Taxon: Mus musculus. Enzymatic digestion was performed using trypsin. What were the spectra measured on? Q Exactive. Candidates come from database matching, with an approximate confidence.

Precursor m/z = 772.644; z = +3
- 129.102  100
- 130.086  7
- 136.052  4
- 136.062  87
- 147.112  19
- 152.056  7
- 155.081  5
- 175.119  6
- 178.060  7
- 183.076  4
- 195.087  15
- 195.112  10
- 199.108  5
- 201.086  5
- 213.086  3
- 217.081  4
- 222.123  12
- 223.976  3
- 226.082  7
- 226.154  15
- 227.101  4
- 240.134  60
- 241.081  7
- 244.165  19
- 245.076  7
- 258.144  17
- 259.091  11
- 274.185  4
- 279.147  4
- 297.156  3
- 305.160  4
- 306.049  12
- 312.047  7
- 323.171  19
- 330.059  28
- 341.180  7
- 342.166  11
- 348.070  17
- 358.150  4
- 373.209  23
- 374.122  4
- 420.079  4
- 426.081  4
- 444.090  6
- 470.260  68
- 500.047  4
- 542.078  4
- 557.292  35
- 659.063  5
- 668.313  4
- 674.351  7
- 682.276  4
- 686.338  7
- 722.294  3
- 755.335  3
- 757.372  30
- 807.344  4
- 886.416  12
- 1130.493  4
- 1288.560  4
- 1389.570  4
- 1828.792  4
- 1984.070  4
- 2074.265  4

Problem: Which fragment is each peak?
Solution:
129.10  y(1)-18
130.09  y(1)-17
147.11  y(1)
240.13  b(2)-18
258.14  b(2)
279.15  y(5)^2
341.18  b(3)-98
373.21  y(3)
374.12  internal-EED
470.26  y(4)
557.29  y(5)
668.31  y(6)-18
686.34  y(6)
757.37  y(7)
886.42  y(8)
1130.49  y(10)

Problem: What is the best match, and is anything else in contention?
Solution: EKT(+79.97)PS(+79.97)PKEEDEEAESPPEK 98%

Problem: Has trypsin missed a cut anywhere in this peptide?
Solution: 2 (after K2 and K7).

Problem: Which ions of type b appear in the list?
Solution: b2.

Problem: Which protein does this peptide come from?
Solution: Nuclear ubiquitous casein and cyclin-dependent kinase substrate 1 (Nucks1, Q80XU3), residues 200 to 218.

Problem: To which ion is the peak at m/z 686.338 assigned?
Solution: m/z 686.338 is y(6): the last 6 residues (ESPPEK), charge 1+.